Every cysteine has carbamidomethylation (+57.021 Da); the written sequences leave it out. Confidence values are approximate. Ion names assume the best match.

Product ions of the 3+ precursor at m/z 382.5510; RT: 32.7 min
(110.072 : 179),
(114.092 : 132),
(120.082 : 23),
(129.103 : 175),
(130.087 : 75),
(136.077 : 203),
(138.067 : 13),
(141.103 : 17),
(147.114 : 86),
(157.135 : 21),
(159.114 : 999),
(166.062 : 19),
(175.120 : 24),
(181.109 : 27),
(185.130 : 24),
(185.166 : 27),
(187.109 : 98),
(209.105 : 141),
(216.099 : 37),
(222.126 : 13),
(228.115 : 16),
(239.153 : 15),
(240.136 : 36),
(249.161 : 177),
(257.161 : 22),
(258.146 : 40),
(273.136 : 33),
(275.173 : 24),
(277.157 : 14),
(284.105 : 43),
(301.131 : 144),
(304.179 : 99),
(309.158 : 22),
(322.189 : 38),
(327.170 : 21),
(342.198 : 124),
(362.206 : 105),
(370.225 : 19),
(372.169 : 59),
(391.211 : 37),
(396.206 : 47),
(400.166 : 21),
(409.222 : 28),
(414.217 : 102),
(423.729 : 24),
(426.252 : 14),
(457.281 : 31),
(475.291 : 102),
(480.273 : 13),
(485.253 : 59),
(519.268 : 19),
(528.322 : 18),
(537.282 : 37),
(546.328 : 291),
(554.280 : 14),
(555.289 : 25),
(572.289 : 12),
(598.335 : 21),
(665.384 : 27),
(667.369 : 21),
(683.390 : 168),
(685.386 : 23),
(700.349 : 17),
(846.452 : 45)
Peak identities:
y1	147.114
y2	275.173
y3	362.206
y4	475.291
y5	546.328
y6	683.390
y6 2+	342.198
y7	846.452
y7 2+	423.729
y8 2+	480.273
b2	187.109
y1-H2O	129.103
y1-NH3	130.087
y2-H2O	257.161
y2-NH3	258.146
y4-H2O	457.281
y5-H2O	528.322
y6-H2O	665.384
a2	159.114
internal AL-CO	157.135
internal HA-CO	181.109
internal AL	185.130
internal HA	209.105
internal SQ	216.099
internal IY-CO	249.161
internal YH-CO	273.136
internal IY	277.157
internal YH	301.131
internal HAL	322.189
internal YHA	372.169
internal HALS	409.222
internal IYH	414.217
internal IYHA	485.253
H immonium	110.072
Y immonium	136.077
Assignment: SVIYHALSQK 0.99
Modifications: none
Theoretical neutral mass: 1144.6241 Da
Mass error: +6.2 ppm
Matched intensity: 82%
Bond coverage: 8 of 9
From protein: Ribonuclease P protein subunit p29 (POP4, O95707)
Location: 3-12
Taxon: Homo sapiens
Observed mass: 1144.631 Da
Order not fixed by the main ion series: S1-V2

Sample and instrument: Organism of origin: Homo sapiens. Proteolytic enzyme: trypsin. Fragmentation by HCD.